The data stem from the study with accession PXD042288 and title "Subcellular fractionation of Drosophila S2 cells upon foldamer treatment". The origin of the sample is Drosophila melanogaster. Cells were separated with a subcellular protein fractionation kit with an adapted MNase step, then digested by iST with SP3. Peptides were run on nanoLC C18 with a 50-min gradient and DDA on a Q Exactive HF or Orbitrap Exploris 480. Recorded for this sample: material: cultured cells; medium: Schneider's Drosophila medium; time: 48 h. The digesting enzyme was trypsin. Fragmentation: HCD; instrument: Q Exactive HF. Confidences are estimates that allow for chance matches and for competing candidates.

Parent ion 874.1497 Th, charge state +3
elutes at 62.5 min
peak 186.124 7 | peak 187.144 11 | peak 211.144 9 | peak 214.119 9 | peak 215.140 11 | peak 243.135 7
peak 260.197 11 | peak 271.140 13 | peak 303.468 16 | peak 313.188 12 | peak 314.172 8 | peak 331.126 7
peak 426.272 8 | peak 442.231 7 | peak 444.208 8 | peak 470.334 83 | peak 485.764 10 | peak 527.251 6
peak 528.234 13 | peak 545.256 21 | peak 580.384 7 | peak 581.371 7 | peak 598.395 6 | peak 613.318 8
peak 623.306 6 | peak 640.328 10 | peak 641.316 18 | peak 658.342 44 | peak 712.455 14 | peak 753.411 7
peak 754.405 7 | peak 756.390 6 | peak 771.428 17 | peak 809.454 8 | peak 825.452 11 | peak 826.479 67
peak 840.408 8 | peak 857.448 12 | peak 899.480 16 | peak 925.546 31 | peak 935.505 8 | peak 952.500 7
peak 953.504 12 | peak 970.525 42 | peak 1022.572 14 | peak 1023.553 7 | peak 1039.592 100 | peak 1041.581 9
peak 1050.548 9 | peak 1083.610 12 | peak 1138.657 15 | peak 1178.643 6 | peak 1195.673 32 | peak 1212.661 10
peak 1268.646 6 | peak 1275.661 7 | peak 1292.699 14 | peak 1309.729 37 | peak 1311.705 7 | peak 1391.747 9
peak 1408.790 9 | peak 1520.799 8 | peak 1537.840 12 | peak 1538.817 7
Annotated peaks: 186.124 = int VN-CO | 187.144 = y(3)++ | 211.144 = int PL | 214.119 = int VN | 215.140 = b(2) | 243.135 = int IE | 260.197 = y(2) | 271.140 = int VNG | 313.188 = int IQA | 314.172 = int AIE | 331.126 = int SEN | 426.272 = int IIQA | 442.231 = int QAIE | 444.208 = int SENI | 470.334 = y(4) | 527.251 = b(5)-H2O | 528.234 = b(5)-NH3 | 545.256 = b(5) | 581.371 = y(5)-NH3 | 598.395 = y(5) | 640.328 = b(6)-H2O | 641.316 = b(6)-NH3 | 658.342 = b(6) | 753.411 = b(7)-H2O | 754.405 = b(7)-NH3 | 771.428 = b(7) | 809.454 = y(7)-NH3 | 826.479 = y(7) | 899.480 = b(8) | 925.546 = y(8) | 952.500 = b(9)-H2O | 953.504 = b(9)-NH3 | 970.525 = b(9) | 1022.572 = y(9)-NH3 | 1039.592 = y(9) | 1083.610 = b(10) | 1138.657 = y(10) | 1178.643 = y(11)-NH3 | 1195.673 = y(11) | 1212.661 = b(11) | 1292.699 = y(12)-NH3 | 1309.729 = y(12) | 1311.705 = b(12) | 1391.747 = y(13)-NH3 | 1408.790 = y(13) | 1520.799 = y(14)-NH3 | 1537.840 = y(14)
Peptide candidates: {"ITSENIIQAIEVNGVNVNNQPLIK": "99%"}
PTMs: none
Monoisotopic mass: 2619.4232 Da
Precursor error: +1.6 ppm
Backbone bonds with an ion: 18 of 23
Observed mass: 2619.427 Da
Order not shown by the fragments: I1-T2, S3-N5, I23-K24